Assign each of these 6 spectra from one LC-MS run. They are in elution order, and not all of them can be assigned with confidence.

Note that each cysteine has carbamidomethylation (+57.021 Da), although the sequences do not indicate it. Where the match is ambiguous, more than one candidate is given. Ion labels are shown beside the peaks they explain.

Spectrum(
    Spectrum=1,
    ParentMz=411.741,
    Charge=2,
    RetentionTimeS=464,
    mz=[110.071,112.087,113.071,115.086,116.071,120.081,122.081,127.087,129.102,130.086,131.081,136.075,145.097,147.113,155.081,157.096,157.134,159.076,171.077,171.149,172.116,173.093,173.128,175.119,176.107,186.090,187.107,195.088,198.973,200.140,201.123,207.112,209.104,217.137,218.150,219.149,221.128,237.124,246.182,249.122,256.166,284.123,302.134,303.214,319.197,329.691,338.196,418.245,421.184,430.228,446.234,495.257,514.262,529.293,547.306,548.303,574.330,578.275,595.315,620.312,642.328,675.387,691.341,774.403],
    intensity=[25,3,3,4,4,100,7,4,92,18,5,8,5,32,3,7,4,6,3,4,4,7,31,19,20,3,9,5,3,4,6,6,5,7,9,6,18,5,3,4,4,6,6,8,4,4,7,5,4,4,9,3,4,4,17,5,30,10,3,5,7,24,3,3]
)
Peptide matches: no peptide assigned

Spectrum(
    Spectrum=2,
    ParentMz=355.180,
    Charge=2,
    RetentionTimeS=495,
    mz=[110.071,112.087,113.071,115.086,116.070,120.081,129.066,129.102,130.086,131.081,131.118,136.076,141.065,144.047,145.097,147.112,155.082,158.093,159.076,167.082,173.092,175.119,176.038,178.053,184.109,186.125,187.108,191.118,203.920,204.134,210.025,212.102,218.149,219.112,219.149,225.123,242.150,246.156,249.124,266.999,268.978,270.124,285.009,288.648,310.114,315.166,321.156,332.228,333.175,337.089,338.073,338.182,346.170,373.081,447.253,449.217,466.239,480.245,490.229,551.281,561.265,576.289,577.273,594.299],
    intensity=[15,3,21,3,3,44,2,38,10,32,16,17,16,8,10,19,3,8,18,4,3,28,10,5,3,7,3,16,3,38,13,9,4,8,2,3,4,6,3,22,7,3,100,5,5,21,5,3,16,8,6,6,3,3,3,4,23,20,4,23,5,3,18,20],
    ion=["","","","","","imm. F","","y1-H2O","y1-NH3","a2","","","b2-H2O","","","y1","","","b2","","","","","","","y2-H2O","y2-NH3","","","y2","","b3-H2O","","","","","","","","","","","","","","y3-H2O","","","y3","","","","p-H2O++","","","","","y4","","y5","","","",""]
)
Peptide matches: {"GTAFEGK": 0.90}

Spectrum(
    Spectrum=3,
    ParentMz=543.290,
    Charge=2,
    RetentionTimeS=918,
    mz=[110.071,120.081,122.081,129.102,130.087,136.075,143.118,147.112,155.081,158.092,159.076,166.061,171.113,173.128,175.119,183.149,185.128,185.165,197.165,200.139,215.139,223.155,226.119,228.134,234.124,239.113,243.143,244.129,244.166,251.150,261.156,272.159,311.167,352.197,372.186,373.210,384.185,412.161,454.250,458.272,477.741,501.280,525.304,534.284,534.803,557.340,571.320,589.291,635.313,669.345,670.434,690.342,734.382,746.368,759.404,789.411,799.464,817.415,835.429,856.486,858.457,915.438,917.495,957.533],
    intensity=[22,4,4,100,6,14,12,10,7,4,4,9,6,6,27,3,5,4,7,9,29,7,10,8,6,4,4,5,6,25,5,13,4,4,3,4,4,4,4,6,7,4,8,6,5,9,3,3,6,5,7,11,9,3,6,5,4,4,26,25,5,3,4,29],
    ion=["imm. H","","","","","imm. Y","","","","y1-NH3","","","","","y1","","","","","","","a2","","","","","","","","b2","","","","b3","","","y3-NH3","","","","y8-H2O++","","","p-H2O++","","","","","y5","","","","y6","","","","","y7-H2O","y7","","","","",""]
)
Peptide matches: {"LHTVYAPER": 0.75, "none of these": 0.25}
Further peaks fit a co-eluting peptide: KTGEIVSPVR/2 at m/z 543.32, with y4 at 458.27; y5 at 557.34; y7 at 799.46; y8 at 856.49; y9 at 957.53

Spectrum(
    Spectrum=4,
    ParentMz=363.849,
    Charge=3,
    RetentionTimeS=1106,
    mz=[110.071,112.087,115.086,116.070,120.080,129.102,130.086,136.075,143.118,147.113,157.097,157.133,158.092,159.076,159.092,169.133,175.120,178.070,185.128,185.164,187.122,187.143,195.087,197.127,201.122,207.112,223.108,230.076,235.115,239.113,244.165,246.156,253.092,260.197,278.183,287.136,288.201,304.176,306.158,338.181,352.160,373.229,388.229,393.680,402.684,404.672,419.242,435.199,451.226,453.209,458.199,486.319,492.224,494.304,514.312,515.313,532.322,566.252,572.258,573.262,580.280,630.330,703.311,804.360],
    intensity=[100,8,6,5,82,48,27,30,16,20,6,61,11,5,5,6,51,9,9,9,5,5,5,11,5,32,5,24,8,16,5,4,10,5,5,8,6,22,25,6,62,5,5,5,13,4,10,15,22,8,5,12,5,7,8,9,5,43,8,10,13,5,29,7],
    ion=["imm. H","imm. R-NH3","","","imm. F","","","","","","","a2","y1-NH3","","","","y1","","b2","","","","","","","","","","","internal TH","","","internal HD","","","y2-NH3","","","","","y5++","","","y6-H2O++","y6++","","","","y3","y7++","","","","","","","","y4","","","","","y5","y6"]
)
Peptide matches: {"ALTTHDFER": 0.95}

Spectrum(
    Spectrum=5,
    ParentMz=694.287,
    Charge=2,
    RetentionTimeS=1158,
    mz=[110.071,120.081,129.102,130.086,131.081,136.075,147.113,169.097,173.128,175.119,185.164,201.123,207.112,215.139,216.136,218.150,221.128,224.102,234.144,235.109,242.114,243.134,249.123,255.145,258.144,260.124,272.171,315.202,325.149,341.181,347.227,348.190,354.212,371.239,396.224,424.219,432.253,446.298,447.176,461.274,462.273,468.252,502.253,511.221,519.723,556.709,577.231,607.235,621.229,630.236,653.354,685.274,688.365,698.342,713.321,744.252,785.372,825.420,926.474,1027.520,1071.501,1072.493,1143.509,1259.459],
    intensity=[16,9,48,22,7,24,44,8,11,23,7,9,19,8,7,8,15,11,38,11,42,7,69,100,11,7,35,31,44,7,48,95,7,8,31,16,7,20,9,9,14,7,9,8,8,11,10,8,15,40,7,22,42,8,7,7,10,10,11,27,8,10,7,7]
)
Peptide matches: no confident match

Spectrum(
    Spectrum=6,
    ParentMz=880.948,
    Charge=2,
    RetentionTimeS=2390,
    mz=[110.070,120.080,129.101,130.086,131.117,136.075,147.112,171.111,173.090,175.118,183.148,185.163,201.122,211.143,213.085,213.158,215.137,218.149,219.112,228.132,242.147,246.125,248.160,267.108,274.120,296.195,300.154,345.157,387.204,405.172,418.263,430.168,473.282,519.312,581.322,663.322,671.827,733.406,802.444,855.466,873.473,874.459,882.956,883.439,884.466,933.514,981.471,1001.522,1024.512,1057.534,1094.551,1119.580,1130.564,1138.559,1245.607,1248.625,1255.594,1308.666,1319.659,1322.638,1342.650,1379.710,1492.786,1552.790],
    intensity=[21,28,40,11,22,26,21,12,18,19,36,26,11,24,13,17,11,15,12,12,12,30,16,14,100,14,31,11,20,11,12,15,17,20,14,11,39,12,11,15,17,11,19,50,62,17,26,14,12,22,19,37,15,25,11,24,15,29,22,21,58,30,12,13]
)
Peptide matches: no confident match

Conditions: The sample: organism: human gut metagenome; material: feces (ex vivo cultured gut microbiota). Digestion protease: trypsin. Fragmentation by HCD; spectra measured on Orbitrap Exploris 480.